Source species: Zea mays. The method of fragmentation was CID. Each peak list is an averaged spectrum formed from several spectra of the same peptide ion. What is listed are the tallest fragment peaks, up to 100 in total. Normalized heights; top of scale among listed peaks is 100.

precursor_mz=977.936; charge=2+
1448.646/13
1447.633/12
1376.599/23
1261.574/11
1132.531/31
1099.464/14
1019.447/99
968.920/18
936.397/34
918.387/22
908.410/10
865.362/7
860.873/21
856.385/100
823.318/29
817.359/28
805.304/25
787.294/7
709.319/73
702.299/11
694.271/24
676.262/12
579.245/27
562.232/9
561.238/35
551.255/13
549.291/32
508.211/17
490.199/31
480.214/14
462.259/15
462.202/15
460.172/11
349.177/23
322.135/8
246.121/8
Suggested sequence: SFSWADELYFC(cam)SLSSR (confidence 99%)
Mods: carbamidomethylation on C11 | Formula: C88H123N21O28S | Explained intensity: 95% | Protein: Ferredoxin-dependent glutamate synthase, chloroplastic (GLSF, P23225) | Position in protein: 258-273 | Order not shown by the fragments: S1-F2, S14-R16
Ions assigned:
mz,ion
322.135,b3
349.177,y3
460.172,internal SWAD
462.259,y4
480.214,a4
490.199,b4-H2O
508.211,b4
549.291,y5
551.255,a5
561.238,b5-H2O
562.232,b5-H2O isotope
579.245,b5
676.262,b6-H2O
694.271,b6
709.319,y6
805.304,b7-H2O
817.359,y13++
823.318,b7
856.385,y7
860.873,y14++
908.410,a8
918.387,b8-H2O
936.397,b8
968.920,p-H2O++
1019.447,y8
1099.464,b9
1132.531,y9
1261.574,y10
1376.599,y11
1447.633,y12
1448.646,y12 isotope